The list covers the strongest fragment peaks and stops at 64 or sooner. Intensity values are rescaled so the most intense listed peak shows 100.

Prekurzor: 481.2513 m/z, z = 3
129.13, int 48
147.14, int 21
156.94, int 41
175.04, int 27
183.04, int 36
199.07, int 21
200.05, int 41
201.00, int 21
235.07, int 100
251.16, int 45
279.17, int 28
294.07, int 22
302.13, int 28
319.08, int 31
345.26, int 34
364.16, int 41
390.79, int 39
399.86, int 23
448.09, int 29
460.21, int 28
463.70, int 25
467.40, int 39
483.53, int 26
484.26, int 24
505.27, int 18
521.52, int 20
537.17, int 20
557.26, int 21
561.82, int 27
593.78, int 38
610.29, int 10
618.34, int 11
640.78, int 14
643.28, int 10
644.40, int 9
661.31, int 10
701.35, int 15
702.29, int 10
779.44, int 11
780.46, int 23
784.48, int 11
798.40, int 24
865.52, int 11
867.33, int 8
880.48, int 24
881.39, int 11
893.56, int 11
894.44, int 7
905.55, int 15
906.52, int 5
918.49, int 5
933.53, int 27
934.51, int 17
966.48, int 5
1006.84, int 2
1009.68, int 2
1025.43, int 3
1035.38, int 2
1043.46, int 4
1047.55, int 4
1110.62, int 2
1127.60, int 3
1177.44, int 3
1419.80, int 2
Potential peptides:
  CSKAFGCTSRLIR, high, 95%
PTMs: none
Formula: C60H104N20O17S2
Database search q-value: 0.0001
Protein's organism: Mus musculus
Peak annotations: 156.94 -> y1-18; 175.04 -> y1; 279.17 -> y4^2; 302.13 -> b3-17; 319.08 -> b3; 364.16 -> y6-18^2; 390.79 -> b8-18^2; 399.86 -> b8^2; 521.52 -> b10^2; 537.17 -> b5; 557.26 -> y4; 798.40 -> b8; 867.33 -> b9-18; 905.55 -> y8; 906.52 -> y8+i; 1035.38 -> y9-17

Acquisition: Source species: Mus musculus. Experimental condition: strain: Swiss; material: brain synaptic membrane fraction; time: postnatal day 15. Enzymatic digestion was performed using trypsin. MS instrument: Orbitrap Fusion | fragmentation: HCD. MS2 resolution: low (0.5 m/z tolerance).